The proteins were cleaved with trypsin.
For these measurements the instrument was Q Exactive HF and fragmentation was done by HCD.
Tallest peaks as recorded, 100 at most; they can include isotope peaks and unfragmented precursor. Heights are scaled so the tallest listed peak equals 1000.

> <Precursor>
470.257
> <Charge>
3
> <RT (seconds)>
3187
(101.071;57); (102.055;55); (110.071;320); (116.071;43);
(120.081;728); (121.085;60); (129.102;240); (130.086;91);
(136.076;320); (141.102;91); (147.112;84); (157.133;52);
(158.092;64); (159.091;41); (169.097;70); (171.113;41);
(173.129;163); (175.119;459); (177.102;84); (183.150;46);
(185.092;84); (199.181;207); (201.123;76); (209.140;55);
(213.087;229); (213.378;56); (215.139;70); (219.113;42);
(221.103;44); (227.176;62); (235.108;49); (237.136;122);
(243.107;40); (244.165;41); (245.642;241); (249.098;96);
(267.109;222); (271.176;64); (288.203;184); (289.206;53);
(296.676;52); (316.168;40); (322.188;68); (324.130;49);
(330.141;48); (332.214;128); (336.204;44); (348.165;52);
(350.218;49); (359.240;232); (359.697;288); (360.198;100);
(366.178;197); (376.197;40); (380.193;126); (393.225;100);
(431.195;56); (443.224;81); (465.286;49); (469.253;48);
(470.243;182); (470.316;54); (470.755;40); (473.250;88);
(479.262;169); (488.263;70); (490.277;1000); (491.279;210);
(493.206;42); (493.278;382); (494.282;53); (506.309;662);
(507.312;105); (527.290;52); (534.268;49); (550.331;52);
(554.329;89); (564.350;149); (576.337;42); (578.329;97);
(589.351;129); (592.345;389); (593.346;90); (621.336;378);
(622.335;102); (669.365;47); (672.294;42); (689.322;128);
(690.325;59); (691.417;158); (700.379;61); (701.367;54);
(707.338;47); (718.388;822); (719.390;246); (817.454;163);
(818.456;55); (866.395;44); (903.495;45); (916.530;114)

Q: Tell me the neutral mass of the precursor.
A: Neutral mass = 3 × (m/z − 1.00728) = 1407.749 Da.

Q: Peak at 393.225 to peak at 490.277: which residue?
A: The match is proline (P): gap 97.052, residue mass 97.053.

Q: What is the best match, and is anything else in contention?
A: ISNQYTIVPAFR
Conf.: almost certain, 99%

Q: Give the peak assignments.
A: 490.277: y4; 120.081: imm F; 175.119: y1; 136.076: imm Y; 245.642: y4 2+; 491.279: y4 13C; 173.129: a2; 589.351: y5; 689.322: b6-H2O; 393.225: y3; 473.250: y4-NH3; 443.224: b4; 201.123: b2; 322.188: y2; 158.092: y1-NH3; 121.085: imm F 13C; 690.325: b6-H2O 13C; 101.071: imm Q; 330.141: internal SNQ; 707.338: b6; 493.206: internal SNQY; 316.168: internal PAF; 376.197: y3-NH3
Likely also present: IIEHVVPDFAIR (3+, m/z 470.27): 227.176: b2; 288.203: y2; 359.240: y3; 493.278: b4; 506.309: y4; 592.345: b5; 621.336: y5; 691.417: b6; 718.388: y6; 817.454: y7; 903.495: b8; 916.530: y8